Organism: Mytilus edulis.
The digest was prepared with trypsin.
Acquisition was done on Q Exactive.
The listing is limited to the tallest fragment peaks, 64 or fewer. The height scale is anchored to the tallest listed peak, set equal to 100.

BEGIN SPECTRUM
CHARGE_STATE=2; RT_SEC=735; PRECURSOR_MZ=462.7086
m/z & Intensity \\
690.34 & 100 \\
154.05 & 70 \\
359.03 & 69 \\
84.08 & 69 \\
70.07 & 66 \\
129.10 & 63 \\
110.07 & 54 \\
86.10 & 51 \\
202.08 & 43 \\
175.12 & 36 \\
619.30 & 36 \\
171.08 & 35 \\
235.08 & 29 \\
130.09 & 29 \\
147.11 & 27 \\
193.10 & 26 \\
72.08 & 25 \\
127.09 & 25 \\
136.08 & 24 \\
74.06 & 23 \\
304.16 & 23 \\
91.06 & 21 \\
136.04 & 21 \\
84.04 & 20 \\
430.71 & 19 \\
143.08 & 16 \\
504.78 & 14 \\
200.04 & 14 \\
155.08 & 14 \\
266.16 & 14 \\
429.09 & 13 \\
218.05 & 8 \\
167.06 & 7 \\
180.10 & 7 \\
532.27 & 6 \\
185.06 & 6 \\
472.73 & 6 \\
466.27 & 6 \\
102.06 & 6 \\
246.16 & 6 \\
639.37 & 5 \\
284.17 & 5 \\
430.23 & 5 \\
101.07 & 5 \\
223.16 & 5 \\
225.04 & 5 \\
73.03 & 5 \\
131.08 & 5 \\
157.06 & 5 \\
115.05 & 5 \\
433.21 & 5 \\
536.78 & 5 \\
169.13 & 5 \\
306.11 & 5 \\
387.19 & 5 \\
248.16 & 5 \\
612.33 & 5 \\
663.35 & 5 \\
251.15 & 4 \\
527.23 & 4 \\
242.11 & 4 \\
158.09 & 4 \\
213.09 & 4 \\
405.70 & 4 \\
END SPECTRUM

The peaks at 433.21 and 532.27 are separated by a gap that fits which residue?
gap=99.06; residue=valine (V); residue mass=99.07

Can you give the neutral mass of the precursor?
M = (m/z − 1.00728) × 2 = 923.403 Da.

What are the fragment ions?
175.12 = y1+; 304.16 = y2+; 433.21 = y3+; 532.27 = y4+; 619.30 = y5+; 690.34 = y6+; 235.08 = b2+; 306.11 = b3+; 158.09 = y1-NH3+; 171.08 = b2-CH4SO+; 242.11 = b3-CH4SO+; 430.71 = p-CH4SO++; 72.08 = V immonium; 84.04 = E-H2O immonium; 102.06 = E immonium

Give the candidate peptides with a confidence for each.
{"SM[Oxidation]ASVEER": "confident"}

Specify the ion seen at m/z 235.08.
It is b2+ at m/z 235.08: the first 2 residues (SM), charge 1+.

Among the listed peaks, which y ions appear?
y1, y2, y3, y4, y5 and y6.

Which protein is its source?
MRPS30 (MEDL_32520, A0A8S3SB90), residues 76 to 83; number of other genes with the same peptide: 1.

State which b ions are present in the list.
b2 and b3.